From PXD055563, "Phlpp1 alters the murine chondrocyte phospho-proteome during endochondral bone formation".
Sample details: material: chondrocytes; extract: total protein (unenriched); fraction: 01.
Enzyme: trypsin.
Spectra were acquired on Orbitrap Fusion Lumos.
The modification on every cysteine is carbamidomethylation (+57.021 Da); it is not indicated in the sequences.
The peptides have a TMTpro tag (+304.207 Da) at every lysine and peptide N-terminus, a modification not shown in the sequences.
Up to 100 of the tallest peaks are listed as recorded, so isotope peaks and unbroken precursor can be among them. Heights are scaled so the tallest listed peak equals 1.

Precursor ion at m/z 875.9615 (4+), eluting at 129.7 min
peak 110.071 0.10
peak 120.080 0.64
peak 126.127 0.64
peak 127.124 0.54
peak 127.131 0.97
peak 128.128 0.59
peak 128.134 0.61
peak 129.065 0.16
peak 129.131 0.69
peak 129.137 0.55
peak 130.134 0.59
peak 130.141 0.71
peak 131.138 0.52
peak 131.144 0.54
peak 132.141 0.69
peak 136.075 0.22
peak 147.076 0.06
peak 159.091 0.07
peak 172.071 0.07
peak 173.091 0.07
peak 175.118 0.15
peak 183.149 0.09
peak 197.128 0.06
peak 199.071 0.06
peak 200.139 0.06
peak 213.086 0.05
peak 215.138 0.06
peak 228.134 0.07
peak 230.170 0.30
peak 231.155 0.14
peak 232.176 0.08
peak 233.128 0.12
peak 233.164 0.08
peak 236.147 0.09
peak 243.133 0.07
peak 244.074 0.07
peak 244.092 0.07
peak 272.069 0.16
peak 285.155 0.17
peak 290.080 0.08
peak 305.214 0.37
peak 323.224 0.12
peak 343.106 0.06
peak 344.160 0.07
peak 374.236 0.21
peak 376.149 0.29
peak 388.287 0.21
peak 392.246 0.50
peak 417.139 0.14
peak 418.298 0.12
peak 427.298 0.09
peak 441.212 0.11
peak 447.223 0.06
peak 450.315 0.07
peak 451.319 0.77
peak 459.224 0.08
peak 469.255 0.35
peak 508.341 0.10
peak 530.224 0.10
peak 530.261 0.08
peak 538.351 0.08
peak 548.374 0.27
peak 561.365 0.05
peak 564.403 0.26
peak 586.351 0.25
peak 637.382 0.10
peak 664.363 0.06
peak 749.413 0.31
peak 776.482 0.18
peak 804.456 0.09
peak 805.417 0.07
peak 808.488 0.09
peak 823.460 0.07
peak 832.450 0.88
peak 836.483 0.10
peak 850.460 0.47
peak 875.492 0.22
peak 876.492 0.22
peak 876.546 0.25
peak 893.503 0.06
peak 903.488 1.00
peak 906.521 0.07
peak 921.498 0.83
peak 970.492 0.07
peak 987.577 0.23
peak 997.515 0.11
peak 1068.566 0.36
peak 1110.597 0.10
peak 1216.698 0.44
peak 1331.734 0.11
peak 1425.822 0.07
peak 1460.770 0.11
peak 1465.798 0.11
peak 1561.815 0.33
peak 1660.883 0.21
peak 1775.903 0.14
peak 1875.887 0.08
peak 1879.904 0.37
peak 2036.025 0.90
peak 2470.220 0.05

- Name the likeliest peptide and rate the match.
  SPPYTAFLGNLPYDVTEDSIKDFFR (99%)

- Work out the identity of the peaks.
  y1 +R 175.118
y3 +FF 469.255
y7 1216.698
y8 +D 1331.734
y9 +E 1460.770
y10 +T 1561.815
y11 +V 1660.883
y12 +D 1775.903
y14 +PY 2036.025
b1 +S 392.246
b3 +PP 586.351
b4 +Y 749.413
b5 +T 850.460
b6 +A 921.498
b7 +F 1068.566
b11 1465.798
b5-H2O 832.450
b6-H2O 903.488
a6 893.503
GN internal 172.071
TA internal 173.091
NL-CO internal 200.139
NL internal 228.134
LGN internal 285.155
PYD internal 376.149
PPYT internal 459.224
PPYTA internal 530.261
IKDF internal 808.488
immonium F 120.080
immonium Y 136.075
intact tag 305.214
reporter ion 126.127
reporter ion 127.124
reporter ion 127.131
reporter ion 128.128
reporter ion 128.134
reporter ion 129.131
reporter ion 129.137
reporter ion 130.134
reporter ion 130.141
reporter ion 131.138
reporter ion 131.144
reporter ion 132.141

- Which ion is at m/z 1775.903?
  m/z 1775.903 is labelled y12, which refers to the last 12 residues (DVTEDSIKDFFR), charge 1+.

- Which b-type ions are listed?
  b1, b3, b4, b5, b6, b7 and b11.

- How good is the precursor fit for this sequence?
  The theoretical value, m/z 875.9613, yields a relative error of +0.2 ppm.

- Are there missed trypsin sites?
  1 altogether: after K21.